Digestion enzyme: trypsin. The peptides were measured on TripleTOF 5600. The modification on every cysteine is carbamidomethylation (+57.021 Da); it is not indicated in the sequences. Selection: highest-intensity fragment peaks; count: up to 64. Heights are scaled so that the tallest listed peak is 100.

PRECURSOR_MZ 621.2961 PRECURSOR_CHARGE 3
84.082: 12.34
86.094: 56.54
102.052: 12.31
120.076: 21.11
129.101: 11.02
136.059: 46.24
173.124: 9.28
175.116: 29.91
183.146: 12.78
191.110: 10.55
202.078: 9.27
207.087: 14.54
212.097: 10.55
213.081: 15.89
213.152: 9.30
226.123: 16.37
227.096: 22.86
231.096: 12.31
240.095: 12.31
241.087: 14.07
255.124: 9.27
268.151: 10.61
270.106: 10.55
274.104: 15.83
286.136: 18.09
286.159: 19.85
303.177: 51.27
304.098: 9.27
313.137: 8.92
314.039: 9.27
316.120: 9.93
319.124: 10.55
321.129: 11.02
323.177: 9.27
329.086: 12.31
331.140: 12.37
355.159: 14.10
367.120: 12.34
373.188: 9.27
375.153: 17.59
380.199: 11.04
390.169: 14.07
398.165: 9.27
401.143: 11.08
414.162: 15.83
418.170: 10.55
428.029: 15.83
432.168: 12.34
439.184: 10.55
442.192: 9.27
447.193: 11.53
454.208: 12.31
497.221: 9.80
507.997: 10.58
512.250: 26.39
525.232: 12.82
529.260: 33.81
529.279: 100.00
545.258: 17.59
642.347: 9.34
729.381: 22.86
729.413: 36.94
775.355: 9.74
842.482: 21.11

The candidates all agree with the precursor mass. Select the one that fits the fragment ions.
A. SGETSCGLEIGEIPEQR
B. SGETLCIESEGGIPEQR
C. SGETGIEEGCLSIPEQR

C, i.e. SGETGIEEGCLSIPEQR. Per candidate, the matched b and y ions number 6 for A, 6 for B and 10 for C.

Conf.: very strong, 99%
Annotated peaks: imm. L/I = 86.094 | y1+ = 175.116 | b3+ = 274.104 | y2+ = 303.177 | internal PEQ = 355.159 | b4+ = 375.153 | b5-H2O+ = 414.162 | b5+ = 432.168 | y4-NH3+ = 512.250 | y4+ = 529.279 | b6+ = 545.258 | y5+ = 642.347 | y6+ = 729.381 | y7+ = 842.482